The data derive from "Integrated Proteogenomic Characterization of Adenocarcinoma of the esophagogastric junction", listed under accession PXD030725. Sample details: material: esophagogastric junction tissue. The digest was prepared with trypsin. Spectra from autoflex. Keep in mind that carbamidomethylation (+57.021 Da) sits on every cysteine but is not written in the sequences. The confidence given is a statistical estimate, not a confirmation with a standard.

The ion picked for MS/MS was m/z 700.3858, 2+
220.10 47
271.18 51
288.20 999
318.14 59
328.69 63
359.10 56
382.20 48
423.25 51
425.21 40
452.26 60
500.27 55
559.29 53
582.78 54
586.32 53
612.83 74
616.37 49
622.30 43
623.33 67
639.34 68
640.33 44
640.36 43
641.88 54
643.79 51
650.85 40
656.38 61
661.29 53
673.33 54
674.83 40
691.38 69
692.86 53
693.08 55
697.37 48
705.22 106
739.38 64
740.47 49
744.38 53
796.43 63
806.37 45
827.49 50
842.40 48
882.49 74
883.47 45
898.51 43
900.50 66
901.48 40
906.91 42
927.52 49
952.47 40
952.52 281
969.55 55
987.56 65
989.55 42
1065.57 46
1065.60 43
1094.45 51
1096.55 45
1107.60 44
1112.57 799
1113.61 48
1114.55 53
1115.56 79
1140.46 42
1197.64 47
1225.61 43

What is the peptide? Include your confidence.
1. VSMIALERPDLR	0.99

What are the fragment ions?
271.18 y(2)-NH3
288.20 y(2)
318.14 b(3)
500.27 y(4)
639.34 y(5)-NH3
650.85 y(11)(2+)
656.38 y(5)
691.38 prec-H2O(2+)
744.38 b(7)
882.49 b(8)-H2O
883.47 b(8)-NH3
898.51 y(7)
900.50 b(8)
952.52 y(8)-NH3
969.55 y(8)
1065.60 y(9)-NH3
1112.57 b(10)

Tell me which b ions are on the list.
b3, b7, b8 and b10.

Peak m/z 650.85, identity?
Assignment for m/z 650.85: y(11)(2+), i.e. the last 11 residues (SMIALERPDLR), charge 2+.